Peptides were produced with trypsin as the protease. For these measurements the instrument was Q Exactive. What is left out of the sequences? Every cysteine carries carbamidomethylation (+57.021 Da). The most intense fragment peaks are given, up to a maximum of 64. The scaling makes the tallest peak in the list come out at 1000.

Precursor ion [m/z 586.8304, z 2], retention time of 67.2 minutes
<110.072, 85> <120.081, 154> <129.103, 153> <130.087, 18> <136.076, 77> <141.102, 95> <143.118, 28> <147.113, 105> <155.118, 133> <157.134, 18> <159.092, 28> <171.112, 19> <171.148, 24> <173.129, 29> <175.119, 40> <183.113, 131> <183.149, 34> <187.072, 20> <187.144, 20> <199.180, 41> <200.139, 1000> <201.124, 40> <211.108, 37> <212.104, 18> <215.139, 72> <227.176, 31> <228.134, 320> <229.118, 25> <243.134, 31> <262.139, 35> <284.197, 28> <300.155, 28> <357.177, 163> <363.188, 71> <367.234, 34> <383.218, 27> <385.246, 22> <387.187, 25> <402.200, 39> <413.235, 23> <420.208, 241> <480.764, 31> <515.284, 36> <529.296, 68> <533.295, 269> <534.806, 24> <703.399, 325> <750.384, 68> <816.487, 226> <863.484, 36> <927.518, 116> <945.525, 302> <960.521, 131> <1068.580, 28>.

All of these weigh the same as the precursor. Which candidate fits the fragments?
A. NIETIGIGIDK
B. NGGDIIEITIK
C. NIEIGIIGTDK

C, peptide NIEIGIIGTDK. Counting the matched b and y ions gives 6 for A, 1 for B and 10 for C.

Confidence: almost certain, 99%
Annotated peaks: y1-H2O (129.103); y1-NH3 (130.087); int. IG-CO (143.118); y1 (147.113); int. IG (171.112); int. II-CO (199.180); a2 (200.139); b2-NH3 (211.108); int. IE-CO (215.139); int. II (227.176); b2 (228.134); int. IE (243.134); y2 (262.139); int. IGI (284.197); int. EIG (300.155); b3 (357.177); y3 (363.188); int. IIGT (385.246); int. IGTD (387.187); y4-H2O (402.200); y4 (420.208); y5-H2O (515.284); y5 (533.295); y7 (703.399); y8 (816.487); y9-H2O (927.518); y9 (945.525)